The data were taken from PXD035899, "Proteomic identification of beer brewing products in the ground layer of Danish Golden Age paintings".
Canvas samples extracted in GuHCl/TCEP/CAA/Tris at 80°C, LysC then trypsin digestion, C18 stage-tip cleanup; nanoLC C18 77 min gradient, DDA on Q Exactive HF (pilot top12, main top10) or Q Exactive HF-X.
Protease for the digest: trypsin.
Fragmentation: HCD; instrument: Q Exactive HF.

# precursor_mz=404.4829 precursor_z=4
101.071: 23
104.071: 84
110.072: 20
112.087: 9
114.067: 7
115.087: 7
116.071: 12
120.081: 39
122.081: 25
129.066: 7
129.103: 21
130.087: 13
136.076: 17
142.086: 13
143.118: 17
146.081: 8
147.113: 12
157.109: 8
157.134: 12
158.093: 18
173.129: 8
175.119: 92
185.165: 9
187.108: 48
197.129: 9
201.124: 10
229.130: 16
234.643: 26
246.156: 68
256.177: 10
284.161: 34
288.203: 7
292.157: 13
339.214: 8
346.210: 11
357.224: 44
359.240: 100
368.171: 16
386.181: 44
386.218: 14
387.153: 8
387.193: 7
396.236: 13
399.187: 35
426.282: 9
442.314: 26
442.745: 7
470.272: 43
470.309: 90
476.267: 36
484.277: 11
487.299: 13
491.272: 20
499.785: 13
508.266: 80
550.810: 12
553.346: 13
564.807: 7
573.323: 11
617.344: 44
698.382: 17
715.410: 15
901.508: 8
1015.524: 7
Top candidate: RVTIM(+15.99)PK(+58.01)DIQLAR
Probability: 75%
Precursor neutral mass: 1613.902 Da
Identified fragments: 101.071 (Q immonium), 112.087 (R-NH3 immonium), 120.081 (b2-NH3++), 157.109 (y1-H2O+), 158.093 (y1-NH3+), 173.129 (int(VT-CO)), 175.119 (y1+), 201.124 (int(VT)), 229.130 (y2-NH3+), 246.156 (y2+), 256.177 (b2+), 284.161 (int(PK(+58.01))), 339.214 (b3-H2O+), 357.224 (b3+), 359.240 (y3+), 399.187 (int(PK(+58.01)D)), 442.314 (a4+), 442.745 (y7-NH3++), 470.272 (y4-NH3+), 470.309 (b4+), 487.299 (y4+), 491.272 (y8-NH3++), 499.785 (y8++), 508.266 (b8++), 553.346 (b5-CH4SO+), 564.807 (b9++), 617.344 (b5+), 698.382 (y6-NH3+), 715.410 (y6+), 901.508 (y7+), 1015.524 (b8+)